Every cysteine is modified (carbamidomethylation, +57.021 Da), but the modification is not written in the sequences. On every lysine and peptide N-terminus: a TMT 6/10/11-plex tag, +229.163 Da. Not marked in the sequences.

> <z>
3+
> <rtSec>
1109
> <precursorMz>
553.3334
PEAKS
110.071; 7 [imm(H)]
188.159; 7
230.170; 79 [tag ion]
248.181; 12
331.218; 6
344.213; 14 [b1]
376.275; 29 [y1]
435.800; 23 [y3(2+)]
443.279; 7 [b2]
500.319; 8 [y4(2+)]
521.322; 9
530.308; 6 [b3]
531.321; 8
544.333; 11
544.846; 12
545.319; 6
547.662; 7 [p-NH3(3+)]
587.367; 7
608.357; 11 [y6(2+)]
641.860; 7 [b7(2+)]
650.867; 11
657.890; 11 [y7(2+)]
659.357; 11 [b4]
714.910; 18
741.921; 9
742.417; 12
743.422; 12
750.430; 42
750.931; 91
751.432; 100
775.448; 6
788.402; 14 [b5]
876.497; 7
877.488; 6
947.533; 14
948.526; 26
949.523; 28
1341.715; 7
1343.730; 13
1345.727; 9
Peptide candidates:
1) NVSEEHKK - very strong, 99%
Mods: only the fixed ones
Molecular formula: C64[13C]12H127N16[15N]3O21
Calculated monoisotopic mass: 1656.9768 Da
From protein: N-alpha-acetyltransferase 25, NatB auxiliary subunit (Naa25, Q8BWZ3)
Residues: 670-677
Organism: Mus musculus
Precursor neutral mass: 1656.978 Da

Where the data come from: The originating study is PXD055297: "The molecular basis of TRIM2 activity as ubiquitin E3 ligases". The study's record names Homo sapiens and Mus musculus. Experimental condition: method: TMT isobaric labelling, high pH reversed-phase fractionation, nanoLC-MS/MS DDA; fraction: fraction 11. Enzymatic digestion was performed using trypsin. Acquired with HCD fragmentation.